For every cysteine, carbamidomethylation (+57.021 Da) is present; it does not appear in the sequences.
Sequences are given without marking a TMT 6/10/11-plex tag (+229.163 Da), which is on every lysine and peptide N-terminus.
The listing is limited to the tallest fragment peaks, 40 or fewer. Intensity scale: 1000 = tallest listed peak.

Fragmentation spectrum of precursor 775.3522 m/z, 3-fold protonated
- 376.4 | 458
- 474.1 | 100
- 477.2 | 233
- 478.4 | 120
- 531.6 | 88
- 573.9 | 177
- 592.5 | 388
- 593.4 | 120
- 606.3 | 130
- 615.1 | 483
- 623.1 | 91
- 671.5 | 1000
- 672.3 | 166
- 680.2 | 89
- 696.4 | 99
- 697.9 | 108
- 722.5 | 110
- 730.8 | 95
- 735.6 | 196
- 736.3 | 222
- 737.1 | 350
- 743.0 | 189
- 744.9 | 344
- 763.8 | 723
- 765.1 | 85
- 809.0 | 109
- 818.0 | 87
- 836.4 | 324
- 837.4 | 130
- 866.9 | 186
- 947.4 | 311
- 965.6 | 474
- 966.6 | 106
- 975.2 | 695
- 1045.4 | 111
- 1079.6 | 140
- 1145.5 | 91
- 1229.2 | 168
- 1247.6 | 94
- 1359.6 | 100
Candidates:
1) ESS(+79.97)ESTNTTIEDEDTK, probability 30%
2) ES(+79.97)SESTNTTIEDEDTK, probability 25%
3) ESSES(+79.97)TNTTIEDEDTK, probability 20%
4) ESSEST(+79.97)NTTIEDEDTK, probability 10%
5) something else, probability 15%
Species: Mus musculus
Assignments, taking the likeliest candidate:
- 376.4 | 458 "y1"
- 474.1 | 100 "?"
- 477.2 | 233 "?"
- 478.4 | 120 "?"
- 531.6 | 88 "?"
- 573.9 | 177 "?"
- 592.5 | 388 "y3"
- 593.4 | 120 "y3 M+1"
- 606.3 | 130 "?"
- 615.1 | 483 "b9-H2O^2"
- 623.1 | 91 "?"
- 671.5 | 1000 "b10-H2O^2"
- 672.3 | 166 "?"
- 680.2 | 89 "?"
- 696.4 | 99 "?"
- 697.9 | 108 "y10^2"
- 722.5 | 110 "?"
- 730.8 | 95 "?"
- 735.6 | 196 "?"
- 736.3 | 222 "?"
- 737.1 | 350 "?"
- 743.0 | 189 "prec-H3PO4^3"
- 744.9 | 344 "b11^2"
- 763.8 | 723 "?"
- 765.1 | 85 "?"
- 809.0 | 109 "?"
- 818.0 | 87 "b13-H3PO4^2"
- 836.4 | 324 "y5"
- 837.4 | 130 "y5 M+1"
- 866.9 | 186 "b13^2"
- 947.4 | 311 "?"
- 965.6 | 474 "y6"
- 966.6 | 106 "y6 M+1"
- 975.2 | 695 "b15^2"
- 1045.4 | 111 "?"
- 1079.6 | 140 "?"
- 1145.5 | 91 "b8"
- 1229.2 | 168 "?"
- 1247.6 | 94 "?"
- 1359.6 | 100 "b10"

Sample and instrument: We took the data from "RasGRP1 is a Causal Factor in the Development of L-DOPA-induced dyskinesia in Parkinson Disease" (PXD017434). The sample comes from Mus musculus. Conditions of this sample: material: striatum; treatment: L-DOPA; extract: phosphopeptide enrichment (Fe-NTA). For digestion, trypsin was used. Instrument: Orbitrap Fusion; fragmentation: CID. MS2 resolution: low (0.5 m/z tolerance).